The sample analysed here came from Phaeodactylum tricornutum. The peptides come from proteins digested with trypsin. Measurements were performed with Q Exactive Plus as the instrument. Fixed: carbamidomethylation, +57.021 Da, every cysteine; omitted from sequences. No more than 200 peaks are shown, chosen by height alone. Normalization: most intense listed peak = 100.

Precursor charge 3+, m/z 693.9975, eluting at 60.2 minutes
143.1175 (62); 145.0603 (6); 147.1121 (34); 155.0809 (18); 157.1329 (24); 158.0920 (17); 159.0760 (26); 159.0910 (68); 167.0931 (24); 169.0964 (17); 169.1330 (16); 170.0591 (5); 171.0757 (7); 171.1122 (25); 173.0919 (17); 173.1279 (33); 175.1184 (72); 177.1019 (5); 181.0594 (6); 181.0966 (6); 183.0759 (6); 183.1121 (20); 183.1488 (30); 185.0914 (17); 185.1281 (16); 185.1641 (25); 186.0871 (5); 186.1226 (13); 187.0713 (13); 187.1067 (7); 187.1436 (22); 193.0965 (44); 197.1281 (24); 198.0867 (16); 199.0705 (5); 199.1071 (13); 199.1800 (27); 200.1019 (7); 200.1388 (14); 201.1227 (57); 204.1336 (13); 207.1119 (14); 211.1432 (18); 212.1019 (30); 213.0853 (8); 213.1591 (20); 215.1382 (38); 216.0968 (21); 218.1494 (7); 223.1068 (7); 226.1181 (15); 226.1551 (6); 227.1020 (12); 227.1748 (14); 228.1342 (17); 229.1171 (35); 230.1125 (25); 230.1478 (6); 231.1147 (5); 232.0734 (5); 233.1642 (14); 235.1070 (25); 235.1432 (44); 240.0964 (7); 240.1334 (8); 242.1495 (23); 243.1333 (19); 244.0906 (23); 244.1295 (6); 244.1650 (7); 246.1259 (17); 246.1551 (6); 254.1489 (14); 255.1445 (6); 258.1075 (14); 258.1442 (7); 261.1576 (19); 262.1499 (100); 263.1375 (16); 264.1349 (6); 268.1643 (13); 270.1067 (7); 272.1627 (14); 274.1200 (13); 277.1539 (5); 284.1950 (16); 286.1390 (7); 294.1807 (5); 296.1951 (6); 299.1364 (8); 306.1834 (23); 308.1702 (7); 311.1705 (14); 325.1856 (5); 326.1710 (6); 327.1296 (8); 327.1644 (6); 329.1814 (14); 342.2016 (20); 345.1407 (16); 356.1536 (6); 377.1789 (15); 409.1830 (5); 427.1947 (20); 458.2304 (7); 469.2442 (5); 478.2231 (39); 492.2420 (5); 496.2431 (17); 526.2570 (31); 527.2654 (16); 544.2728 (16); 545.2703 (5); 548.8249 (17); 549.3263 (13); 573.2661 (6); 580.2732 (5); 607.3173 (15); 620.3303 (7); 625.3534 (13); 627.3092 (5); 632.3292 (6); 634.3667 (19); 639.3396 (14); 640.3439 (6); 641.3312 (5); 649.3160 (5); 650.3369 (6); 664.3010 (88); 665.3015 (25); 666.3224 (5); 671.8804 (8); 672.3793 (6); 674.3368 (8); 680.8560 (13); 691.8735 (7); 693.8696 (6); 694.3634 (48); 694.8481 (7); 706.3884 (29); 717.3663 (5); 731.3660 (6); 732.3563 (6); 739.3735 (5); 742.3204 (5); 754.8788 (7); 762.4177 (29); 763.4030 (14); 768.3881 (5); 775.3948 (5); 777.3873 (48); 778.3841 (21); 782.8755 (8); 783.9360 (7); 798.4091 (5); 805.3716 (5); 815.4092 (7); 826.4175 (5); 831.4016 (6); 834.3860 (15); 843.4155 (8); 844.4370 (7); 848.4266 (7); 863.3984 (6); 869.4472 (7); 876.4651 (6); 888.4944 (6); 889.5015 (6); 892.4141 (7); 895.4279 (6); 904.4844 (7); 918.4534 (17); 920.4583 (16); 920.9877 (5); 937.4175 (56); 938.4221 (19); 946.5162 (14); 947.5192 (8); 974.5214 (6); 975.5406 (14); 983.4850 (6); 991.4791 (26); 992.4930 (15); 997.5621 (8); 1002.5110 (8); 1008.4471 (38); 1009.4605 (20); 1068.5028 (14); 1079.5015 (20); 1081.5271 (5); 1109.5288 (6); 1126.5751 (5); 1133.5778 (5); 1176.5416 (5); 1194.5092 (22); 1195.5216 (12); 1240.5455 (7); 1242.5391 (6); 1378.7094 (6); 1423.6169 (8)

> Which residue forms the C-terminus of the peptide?
Arginine, symbol R.

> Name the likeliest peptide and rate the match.
GSAGTAVITQDAACLWTDSR (0.99)

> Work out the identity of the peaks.
145.06 b2, 158.09 y1-NH3, 159.09 Imm-W, 175.12 y1, 198.09 b3-H2O, 212.10 internal AGT-H2O, 216.10 b3, 230.11 internal AGT, 231.11 internal AGT 13C, 258.11 internal DAA, 262.15 y2, 284.20 internal AVI, 327.13 internal TQD-H2O, 329.18 internal GTAV, 345.14 internal TQD, 356.15 b5-H2O, 377.18 y3, 427.19 b6-H2O, 478.22 y4, 526.26 b7-H2O, 527.27 b7-H2O 13C, 544.27 b7, 639.34 b8-H2O, 640.34 b8-H2O 13C, 664.30 y5, 665.30 y5 13C, 777.39 y6, 778.38 y6 13C, 895.43 y16-H2O 2+, 937.42 y7, 938.42 y7 13C, 983.49 b11-H2O, 1008.45 y8, 1079.50 y9, 1194.51 y10, 1195.52 y10 13C, 1423.62 y12